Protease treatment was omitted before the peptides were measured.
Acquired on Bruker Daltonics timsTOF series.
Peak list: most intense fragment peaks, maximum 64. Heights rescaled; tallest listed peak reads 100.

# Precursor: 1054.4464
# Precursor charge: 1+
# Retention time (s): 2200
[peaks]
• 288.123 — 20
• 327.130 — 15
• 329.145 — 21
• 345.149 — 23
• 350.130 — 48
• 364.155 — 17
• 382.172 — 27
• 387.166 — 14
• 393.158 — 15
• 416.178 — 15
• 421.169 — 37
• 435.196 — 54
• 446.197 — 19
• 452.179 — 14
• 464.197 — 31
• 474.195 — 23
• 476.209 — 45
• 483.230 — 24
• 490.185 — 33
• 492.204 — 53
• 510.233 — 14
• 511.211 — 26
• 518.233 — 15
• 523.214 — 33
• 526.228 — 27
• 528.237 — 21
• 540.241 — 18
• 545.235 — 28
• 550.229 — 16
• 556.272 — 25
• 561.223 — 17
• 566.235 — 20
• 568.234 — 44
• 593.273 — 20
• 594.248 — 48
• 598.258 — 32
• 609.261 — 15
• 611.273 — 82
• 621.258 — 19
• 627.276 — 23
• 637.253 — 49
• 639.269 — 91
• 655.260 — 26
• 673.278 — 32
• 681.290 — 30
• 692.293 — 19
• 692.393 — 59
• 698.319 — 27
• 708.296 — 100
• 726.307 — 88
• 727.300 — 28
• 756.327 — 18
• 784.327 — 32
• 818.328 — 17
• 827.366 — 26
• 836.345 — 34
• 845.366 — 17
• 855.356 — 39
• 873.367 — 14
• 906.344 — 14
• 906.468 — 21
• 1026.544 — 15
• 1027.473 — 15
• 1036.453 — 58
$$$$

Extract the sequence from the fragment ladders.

The precursor sits at m/z 1054.4464 with charge 1+, so the neutral mass is 1053.439 Da.

From a start of water plus a proton (19.018), the y ions read from the C-terminal end:
y2 329.145: +310.127 = a gap that may be F + Y (this step gives no order)
y3 416.178: +87.033 = S
y 673.278: +257.100 = a gap that may be A + W, or E + Q (this step gives no order)
y 836.345: +163.067 = Y
From: last y ion; to: whole peptide (MH+); difference: 218.10 = a gap that may be A + F (this step gives no order)

From a start of one proton (1.007), the b ions read from the N-terminal end:
b 382.172: +381.165 = an unread stretch
b 511.211: +129.039 = E
b 568.234: +57.023 = G
b 639.269: +71.035 = A
b 726.307: +87.038 = S
b 873.367: +147.060 = F
Subtracting water and the last b ion from MH+: 163.07 = Y

That gives [gap 218.10]YEGASFY; these steps do not settle the rest.

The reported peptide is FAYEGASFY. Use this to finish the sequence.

FA accounts for the 218.10 gap (calc. 218.106).
The whole peptide comes to 1053.444 Da, against 1053.439 measured.

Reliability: high, 99%
Peak assignments: y2 329.145, internal-YEG 350.130, b3 382.172, y3 416.178, internal-AYEG 421.169, b4 511.211, y5-H2O 526.228, a5 540.241, b5-H2O 550.229, b5 568.234, a6 611.273, b6-H2O 621.258, b6 639.269, y6-H2O 655.260, y6 673.278, b7-H2O 708.296, b7 726.307, b7 isotope 727.300, y7-H2O 818.328, y7 836.345, a8 845.366, b8-H2O 855.356, b8 873.367